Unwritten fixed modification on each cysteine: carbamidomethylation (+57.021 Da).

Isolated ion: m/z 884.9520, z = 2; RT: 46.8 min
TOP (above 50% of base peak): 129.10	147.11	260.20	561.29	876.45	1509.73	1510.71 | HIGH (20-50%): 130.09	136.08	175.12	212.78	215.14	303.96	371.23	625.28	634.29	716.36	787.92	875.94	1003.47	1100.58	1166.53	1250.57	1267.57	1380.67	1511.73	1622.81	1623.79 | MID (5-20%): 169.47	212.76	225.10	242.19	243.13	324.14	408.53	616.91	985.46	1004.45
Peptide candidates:
  ETTIRDTGEYTLELK	confident, 99%
Modifications: none | Elemental formula: C76H125N19O29 | Theoretical neutral mass: 1767.8891 Da | Mass error: +0.2 ppm | Intensity explained: 62% | Bonds covered: 7 of 14 | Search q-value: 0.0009 | Observed mass: 1767.889 Da | Order taken from the database: E1-D6, T7-E9
Assigned peaks: 129.10 -> y1-H2O, 1509.73 -> b13, 260.20 -> y2, 147.11 -> y1, 876.45 -> parent-NH3(2+), 1003.47 -> b9, 1380.67 -> b12, 1267.57 -> b11, 625.28 -> b11-H2O(2+), 130.09 -> y1-NH3, 136.08 -> Y immonium, 875.94 -> parent-H2O(2+), 215.14 -> int(TI), 716.36 -> b6, 1166.53 -> b10, 371.23 -> y3-H2O, 1622.81 -> b14, 634.29 -> b11(2+), 1250.57 -> b11-NH3, 242.19 -> y2-H2O, 985.46 -> b9-H2O, 243.13 -> int(LE)

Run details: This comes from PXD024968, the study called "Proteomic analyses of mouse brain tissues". Origin (species): Mus musculus. Tissue proteins run briefly into an SDS-PAGE gel, single band excised, trypsin digested; label-free shotgun LC-MS/MS on a Q Exactive HF; Mascot search against mouse SwissProt. Proteins were digested with trypsin. Setup: Q Exactive HF, HCD.